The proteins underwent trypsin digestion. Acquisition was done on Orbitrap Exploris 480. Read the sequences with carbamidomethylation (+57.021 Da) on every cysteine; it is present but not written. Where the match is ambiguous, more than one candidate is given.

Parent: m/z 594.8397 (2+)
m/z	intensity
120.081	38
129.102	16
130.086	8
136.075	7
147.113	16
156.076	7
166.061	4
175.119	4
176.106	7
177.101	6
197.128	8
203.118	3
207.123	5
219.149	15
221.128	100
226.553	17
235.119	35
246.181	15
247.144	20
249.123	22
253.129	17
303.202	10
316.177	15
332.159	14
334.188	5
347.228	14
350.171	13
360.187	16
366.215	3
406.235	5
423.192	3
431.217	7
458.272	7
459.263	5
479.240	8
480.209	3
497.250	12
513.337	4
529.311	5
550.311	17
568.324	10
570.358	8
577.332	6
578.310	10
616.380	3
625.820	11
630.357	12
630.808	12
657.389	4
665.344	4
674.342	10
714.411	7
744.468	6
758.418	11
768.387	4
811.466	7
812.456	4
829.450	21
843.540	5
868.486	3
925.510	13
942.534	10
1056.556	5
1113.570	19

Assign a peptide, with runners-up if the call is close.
{"VFIAQTAPSVR": "confident, 99%"}

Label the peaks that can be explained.
175.119 = y1; 458.272 = y4; 529.311 = y5; 630.357 = y6; 758.418 = y7; 829.450 = y8; 942.534 = y9; 247.144 = b2; 925.510 = y9-NH3; 219.149 = a2; 120.081 = F immonium
Probable second peptide in the scan: TFSTPHGMGGPGSGPIGVK (3+, m/z 595.30): 147.113 = y1; 246.181 = y2; 249.123 = b2; 303.202 = y3; 513.337 = y5; 570.358 = y6; 657.389 = y7; 714.411 = y8; 811.466 = y9; 868.486 = y10; 1056.556 = y12; 1113.570 = y13